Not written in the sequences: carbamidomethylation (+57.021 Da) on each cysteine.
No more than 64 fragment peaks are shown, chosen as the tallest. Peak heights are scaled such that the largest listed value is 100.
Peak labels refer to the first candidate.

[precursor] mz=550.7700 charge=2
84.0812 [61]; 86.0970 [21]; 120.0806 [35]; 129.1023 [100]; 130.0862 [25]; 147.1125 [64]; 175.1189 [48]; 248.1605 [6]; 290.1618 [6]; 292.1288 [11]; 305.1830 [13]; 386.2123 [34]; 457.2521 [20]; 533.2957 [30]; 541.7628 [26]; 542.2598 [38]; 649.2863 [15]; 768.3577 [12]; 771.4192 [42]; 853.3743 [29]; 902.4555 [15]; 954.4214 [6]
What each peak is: 147.1125 is y1 | 248.1605 is y2 | 305.1830 is y3 | 649.2863 is b6 | 853.3743 is b8 | 954.4214 is b9 | 129.1023 is y1-H2O | 130.0862 is y1-NH3 | 541.7628 is precursor-H2O++ | 542.2598 is precursor-NH3++ | 84.0812 is immonium K-NH3 | 120.0806 is immonium F
First choice: RAGGFCFGTK (confidence 0.90)
Calculated monoisotopic mass: 1099.5233 Da
Precursor mass error: +2.0 ppm
Organism: Pseudomonas putida

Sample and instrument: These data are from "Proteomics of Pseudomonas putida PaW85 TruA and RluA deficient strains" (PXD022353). Organism: Pseudomonas putida KT2440. Conditions of this sample: strain: PaW85 (KT2440 isogenic); material: whole cells; genotype: truA deletion; medium: M9 glucose + casamino acids; time: mid-log phase. The digesting enzyme was trypsin. The mass spectrometer used for acquisition was LTQ Orbitrap XL.